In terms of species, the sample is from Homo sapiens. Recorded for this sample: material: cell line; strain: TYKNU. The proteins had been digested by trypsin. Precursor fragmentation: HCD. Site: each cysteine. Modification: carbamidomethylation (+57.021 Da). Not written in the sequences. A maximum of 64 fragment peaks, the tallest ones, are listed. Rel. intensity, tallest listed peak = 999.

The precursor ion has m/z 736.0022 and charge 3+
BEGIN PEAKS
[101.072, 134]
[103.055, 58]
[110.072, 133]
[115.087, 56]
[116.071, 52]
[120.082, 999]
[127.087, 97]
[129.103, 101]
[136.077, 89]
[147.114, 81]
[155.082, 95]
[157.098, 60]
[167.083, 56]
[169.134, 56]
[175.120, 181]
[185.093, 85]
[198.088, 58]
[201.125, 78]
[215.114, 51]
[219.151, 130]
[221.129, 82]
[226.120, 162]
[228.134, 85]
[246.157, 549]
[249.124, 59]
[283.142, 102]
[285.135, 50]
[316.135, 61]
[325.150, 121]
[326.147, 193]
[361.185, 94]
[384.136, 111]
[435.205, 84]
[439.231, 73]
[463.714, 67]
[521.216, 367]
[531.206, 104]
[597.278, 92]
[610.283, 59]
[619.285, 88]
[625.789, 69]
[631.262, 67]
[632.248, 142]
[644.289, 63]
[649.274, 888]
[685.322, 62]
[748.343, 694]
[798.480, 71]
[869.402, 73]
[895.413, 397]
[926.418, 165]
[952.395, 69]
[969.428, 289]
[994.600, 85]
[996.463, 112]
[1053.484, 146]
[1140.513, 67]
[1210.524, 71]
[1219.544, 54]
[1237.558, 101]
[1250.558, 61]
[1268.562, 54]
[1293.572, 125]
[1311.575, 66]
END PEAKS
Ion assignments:
175.120	y1
246.157	y2
361.185	y3
521.216	y4
649.274	y5
748.343	y6
895.413	y7
996.463	y8
1053.484	y9
1140.513	y10
1237.558	y11
619.285	y11²⁺
198.088	b2
326.147	b3
439.231	b4
969.428	b8
1210.524	b11
1311.575	b12
631.262	y5-H2O
632.248	y5-NH3
316.135	y5-H2O²⁺
610.283	y11-H2O²⁺
952.395	b8-NH3
1293.572	b12-H2O
157.098	int. PS-CO
167.083	int. PS-H2O
185.093	int. PS
221.129	int. TF-CO
226.120	int. PQ
228.134	int. VQ
249.124	int. TF
285.135	int. FH
384.136	int. HMD
531.206	int. FHMD
101.072	Q immonium
110.072	H immonium
120.082	F immonium
Rank 1: [+43.0058]-GPQLFHMDPSGTFVQCDAR, 0.99
Modifications: carbamylation on the N-terminus | Elemental formula: C94H140N28O30S2 | Calculated monoisotopic mass: 2204.9732 Da | Intensity explained: 77% | Cleavages seen: 14 of 18 | Protein match: Proteasome subunit alpha type-5 (PSMA5, P28066) | Position in protein: 150-168 | Organism: Homo sapiens | Stretches of unproven order: G1-P2, F5-D8